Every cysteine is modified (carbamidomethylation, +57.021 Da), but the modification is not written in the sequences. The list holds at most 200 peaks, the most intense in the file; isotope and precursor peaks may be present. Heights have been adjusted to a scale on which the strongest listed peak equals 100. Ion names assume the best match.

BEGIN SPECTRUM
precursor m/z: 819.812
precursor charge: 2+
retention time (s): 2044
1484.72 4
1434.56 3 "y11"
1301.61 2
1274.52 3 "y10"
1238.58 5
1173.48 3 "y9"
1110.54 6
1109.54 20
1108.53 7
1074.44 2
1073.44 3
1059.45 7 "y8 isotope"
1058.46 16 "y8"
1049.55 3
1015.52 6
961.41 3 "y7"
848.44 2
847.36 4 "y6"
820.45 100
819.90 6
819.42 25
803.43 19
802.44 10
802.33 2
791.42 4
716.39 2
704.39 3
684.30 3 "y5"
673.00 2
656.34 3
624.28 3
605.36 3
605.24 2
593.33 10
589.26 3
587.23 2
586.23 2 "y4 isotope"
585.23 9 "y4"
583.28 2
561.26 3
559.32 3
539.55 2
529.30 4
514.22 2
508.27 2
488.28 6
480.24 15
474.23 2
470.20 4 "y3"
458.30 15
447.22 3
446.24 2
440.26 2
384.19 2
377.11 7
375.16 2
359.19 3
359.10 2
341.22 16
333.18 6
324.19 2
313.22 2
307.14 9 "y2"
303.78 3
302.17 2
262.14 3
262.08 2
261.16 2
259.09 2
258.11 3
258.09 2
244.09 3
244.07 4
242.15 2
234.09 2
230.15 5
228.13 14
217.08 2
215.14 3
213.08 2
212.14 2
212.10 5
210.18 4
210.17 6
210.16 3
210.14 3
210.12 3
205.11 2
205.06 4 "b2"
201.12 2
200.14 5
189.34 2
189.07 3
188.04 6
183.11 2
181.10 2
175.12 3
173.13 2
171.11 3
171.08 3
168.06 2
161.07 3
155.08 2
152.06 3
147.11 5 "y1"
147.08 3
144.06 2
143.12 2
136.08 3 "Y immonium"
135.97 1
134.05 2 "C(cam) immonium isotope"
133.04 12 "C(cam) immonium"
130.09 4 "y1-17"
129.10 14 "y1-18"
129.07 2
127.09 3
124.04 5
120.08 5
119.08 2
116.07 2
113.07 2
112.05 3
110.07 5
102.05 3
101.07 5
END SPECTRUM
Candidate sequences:
1) GM[Oxidation]CTDPNYVDYCK - confident, 99%
Chemical formula: C67H99N17O25S3
Share of listed intensity explained: 17%
Bonds covered: 11 of 12
Protein match: Metalloendopeptidase (LOC116290089, A0A6P8HBG8)
Measured neutral mass: 1637.609 Da

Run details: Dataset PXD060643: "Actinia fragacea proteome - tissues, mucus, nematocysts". Source organism: Actinia fragacea. Experimental condition: extract: SDT buffer protein extract, trypsin digest. The digesting enzyme was trypsin. Which instrument and fragmentation? Q Exactive HF and HCD.